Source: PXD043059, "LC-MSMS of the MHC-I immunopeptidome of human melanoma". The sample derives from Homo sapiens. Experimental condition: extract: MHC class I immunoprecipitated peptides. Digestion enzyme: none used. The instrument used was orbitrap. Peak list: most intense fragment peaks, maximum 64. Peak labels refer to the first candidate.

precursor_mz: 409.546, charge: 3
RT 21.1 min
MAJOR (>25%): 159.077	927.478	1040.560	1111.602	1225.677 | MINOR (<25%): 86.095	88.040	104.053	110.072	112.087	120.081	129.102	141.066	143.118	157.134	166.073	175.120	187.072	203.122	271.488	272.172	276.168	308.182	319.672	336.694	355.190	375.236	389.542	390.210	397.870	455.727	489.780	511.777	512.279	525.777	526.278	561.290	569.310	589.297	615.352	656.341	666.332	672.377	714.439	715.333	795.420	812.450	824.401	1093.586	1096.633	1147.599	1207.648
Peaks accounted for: immonium L/I 86.095; a1 88.040; immonium H 110.072; immonium R-NH3 112.087; a2 159.077; y1 175.120; b2 187.072; y2 276.168; y6-H2O²⁺ 319.672; y3 375.236; y8-NH3²⁺ 455.727; y9-H2O²⁺ 511.777; y5 569.310; y6 656.341; b7 715.333; y7-NH3 795.420; y7 812.450; y8 927.478; y9 1040.560; y10-H2O 1093.586; y10 1111.602
Possible sequences:
  DAIDRSGHVTR, probability 99%
Mods: none | Molecular formula: C49H83N19O18 | Calculated mass: 1225.6163 Da | Explained intensity: 67% | Cleavages seen: 10 of 10 | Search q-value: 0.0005 | Source protein: Probable ATP-dependent RNA helicase DHX40 (DHX40, Q8IX18)